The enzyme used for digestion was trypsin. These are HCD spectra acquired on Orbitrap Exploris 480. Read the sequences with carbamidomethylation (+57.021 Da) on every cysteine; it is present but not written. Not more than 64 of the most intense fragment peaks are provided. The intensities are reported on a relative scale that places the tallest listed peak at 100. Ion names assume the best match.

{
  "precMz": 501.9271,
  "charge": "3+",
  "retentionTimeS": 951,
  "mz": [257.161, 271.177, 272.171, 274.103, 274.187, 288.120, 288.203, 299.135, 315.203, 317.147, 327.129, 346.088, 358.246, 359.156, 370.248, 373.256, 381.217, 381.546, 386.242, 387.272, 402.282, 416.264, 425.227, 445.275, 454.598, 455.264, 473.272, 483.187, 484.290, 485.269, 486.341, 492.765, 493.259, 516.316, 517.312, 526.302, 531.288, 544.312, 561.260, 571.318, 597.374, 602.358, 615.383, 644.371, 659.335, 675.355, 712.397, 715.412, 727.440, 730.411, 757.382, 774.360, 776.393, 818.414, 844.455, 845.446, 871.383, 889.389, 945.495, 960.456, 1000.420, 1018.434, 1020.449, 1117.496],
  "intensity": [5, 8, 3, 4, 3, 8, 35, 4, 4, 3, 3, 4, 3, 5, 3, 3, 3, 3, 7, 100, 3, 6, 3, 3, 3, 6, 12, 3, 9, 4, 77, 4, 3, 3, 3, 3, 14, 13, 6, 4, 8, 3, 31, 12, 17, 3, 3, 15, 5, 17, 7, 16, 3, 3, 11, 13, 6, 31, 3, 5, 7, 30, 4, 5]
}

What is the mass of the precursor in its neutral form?
The expression (m/z − 1.00728) × 3 evaluates to 1502.759 Da.

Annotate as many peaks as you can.
271.177 [y2-NH3]; 274.103 [int SAD]; 288.203 [y2]; 315.203 [b3]; 317.147 [int SASA]; 346.088 [int DDD]; 358.246 [a4]; 370.248 [y3-NH3]; 386.242 [b4]; 387.272 [y3]; 445.275 [a5]; 455.264 [b5-H2O]; 473.272 [b5]; 486.341 [y4]; 516.316 [a6]; 526.302 [b6-H2O]; 544.312 [b6]; 597.374 [y5-H2O]; 615.383 [y5]; 659.335 [b7]; 712.397 [y6-H2O]; 730.411 [y6]; 774.360 [b8]; 845.446 [y7]; 871.383 [b9-H2O]; 889.389 [b9]; 960.456 [y8]; 1000.420 [b10-H2O]; 1018.434 [b10]; 1117.496 [b11]

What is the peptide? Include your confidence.
  KVSASADDDEVVLR (0.99)